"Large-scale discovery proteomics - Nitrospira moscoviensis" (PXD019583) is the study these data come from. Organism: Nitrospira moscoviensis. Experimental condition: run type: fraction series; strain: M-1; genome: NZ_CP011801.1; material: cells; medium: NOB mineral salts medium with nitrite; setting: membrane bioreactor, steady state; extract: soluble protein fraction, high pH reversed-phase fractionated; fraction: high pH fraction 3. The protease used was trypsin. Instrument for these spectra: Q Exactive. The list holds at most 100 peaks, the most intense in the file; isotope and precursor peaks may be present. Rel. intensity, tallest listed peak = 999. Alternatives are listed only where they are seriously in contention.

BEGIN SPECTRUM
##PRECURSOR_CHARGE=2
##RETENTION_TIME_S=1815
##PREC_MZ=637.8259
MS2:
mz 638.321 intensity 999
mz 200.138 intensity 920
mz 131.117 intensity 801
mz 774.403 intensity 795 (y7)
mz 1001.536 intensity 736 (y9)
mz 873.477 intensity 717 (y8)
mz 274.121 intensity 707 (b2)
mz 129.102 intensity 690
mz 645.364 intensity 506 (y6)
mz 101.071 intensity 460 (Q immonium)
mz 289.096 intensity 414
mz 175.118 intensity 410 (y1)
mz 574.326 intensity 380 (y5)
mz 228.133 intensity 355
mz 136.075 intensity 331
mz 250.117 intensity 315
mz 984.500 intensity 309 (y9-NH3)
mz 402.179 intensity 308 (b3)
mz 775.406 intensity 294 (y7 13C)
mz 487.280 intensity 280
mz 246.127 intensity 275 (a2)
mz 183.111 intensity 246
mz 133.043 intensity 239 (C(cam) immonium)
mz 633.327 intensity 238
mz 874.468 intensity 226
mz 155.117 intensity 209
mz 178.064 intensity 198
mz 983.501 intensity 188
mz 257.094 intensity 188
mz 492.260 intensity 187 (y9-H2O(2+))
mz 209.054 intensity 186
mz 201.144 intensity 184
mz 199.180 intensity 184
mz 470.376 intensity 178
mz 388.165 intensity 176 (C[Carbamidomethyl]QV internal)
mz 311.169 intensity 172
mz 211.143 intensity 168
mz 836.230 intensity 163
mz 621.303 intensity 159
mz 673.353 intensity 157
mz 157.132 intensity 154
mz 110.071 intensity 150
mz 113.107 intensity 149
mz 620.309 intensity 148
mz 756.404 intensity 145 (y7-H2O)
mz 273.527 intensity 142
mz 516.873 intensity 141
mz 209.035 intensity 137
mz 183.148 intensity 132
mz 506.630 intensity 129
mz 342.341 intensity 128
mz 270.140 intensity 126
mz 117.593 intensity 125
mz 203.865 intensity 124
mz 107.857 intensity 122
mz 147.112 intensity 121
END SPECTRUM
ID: LC[Carbamidomethyl]QVEAGQTLR
Certainty: 0.99
PTMs: carbamidomethylation on C2; Formula: C52H91N17O18S; Monoisotopic mass: 1273.6449 Da; Mass error: -6.0 ppm; Matched intensity: 40%; Bond coverage: 6 of 10; Protein match: PDZ domain-containing protein (NITMOv2_3593, A0A0K2GGA6); Taxon: Nitrospira moscoviensis; Stretches of unproven order: L1-C2, G7-L10